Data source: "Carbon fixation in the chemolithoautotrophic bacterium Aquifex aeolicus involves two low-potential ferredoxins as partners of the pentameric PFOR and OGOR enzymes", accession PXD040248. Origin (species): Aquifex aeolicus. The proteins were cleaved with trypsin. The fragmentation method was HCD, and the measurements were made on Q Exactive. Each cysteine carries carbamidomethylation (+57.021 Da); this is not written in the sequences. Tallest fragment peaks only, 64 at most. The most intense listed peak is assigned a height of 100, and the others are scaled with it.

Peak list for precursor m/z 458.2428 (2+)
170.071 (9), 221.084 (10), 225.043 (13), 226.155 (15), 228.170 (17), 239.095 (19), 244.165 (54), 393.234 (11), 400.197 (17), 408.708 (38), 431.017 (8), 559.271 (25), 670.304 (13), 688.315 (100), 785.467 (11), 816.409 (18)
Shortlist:
#1 VKEGEEPK [0.99]
PTMs: none | Intensity explained: 79% | Protein match: Bacterio-opsin activator (aq_2056, O67839) | Location: 121-128 | Organism: Aquifex aeolicus | Precursor neutral mass: 914.471 Da
Peak assignments:
m/z 244.165: y2+
m/z 559.271: y5+
m/z 688.315: y6+
m/z 816.409: y7+
m/z 408.708: y7++
m/z 228.170: b2+
m/z 226.155: y2-H2O+
m/z 670.304: y6-H2O+
m/z 400.197: y7-NH3++